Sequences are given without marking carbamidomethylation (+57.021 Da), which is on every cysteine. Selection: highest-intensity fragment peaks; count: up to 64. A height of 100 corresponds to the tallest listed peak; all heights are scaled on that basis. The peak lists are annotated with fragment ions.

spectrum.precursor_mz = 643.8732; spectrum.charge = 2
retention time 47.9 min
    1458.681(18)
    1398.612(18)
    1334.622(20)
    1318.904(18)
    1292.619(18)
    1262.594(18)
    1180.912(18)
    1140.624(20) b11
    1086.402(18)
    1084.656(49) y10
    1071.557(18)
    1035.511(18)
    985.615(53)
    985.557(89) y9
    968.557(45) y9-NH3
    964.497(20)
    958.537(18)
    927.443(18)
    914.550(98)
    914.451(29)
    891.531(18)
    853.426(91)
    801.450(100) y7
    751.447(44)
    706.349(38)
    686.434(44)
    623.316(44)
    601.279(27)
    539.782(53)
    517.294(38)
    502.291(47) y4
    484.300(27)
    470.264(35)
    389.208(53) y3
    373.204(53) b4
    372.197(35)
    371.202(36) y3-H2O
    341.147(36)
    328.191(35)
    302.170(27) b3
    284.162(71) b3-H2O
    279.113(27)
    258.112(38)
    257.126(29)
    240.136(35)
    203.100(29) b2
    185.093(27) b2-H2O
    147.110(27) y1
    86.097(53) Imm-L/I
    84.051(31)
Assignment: TTVAIDAIINQK
Reliability: 99%
Could also be: nothing close
Modifications: none | Elemental formula: C56H99N15O19 | Monoisotopic mass: 1285.7242 Da | Intensity explained: 39% | Cleavages seen: 7 of 11 | From protein: ATP synthase subunit alpha (atpA, P55987) | Order not shown by the fragments: D6-I8, N10-Q11

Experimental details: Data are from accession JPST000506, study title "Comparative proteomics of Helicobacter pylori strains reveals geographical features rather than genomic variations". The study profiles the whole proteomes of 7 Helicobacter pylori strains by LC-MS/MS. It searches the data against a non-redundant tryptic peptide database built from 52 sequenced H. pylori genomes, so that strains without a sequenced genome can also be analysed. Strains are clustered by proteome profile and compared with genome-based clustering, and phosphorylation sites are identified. The sample: organism: Helicobacter pylori. Protein cleavage by trypsin.